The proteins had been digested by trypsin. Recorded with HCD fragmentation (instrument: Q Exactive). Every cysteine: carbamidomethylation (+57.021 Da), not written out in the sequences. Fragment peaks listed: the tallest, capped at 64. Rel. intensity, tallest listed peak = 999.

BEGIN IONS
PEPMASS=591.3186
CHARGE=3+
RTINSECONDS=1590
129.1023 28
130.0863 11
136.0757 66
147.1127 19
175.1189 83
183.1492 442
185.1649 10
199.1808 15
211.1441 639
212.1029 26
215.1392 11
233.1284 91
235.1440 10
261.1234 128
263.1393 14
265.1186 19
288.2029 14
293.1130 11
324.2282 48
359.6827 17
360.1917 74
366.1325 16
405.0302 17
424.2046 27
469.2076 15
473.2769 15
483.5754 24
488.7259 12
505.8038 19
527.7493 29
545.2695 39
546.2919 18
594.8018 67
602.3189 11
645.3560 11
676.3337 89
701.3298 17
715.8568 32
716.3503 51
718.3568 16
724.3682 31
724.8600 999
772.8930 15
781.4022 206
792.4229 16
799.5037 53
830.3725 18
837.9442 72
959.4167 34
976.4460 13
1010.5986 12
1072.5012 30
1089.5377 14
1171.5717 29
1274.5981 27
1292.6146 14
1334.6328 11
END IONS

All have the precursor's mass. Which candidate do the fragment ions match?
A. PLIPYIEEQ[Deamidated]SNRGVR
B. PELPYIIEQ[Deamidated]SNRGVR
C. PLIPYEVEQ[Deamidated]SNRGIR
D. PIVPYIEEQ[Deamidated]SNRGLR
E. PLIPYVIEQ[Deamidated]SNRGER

E

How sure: 99%
Identified fragments:
m/z 136.0757: imm. Y
m/z 175.1189: y1+
m/z 183.1492: a2+
m/z 211.1441: b2+
m/z 233.1284: internal PY-CO
m/z 235.1440: internal YV-CO
m/z 261.1234: internal PY
m/z 263.1393: internal YV
m/z 324.2282: b3+
m/z 359.6827: y6++
m/z 360.1917: internal PYV
m/z 424.2046: y7++
m/z 473.2769: internal IPYV
m/z 483.5754: y12+++
m/z 488.7259: y8++
m/z 545.2695: y9++
m/z 594.8018: y10++
m/z 602.3189: internal PYVIE
m/z 676.3337: y11++
m/z 701.3298: y6-NH3+
m/z 715.8568: y12-H2O++
m/z 716.3503: y12-NH3++
m/z 718.3568: y6+
m/z 724.8600: y12++
m/z 772.8930: y13-NH3++
m/z 781.4022: y13++
m/z 830.3725: y7-NH3+
m/z 837.9442: y14++
m/z 959.4167: y8-NH3+
m/z 976.4460: y8+
m/z 1072.5012: y9-NH3+
m/z 1089.5377: y9+
m/z 1171.5717: y10-NH3+
m/z 1334.6328: y11-NH3+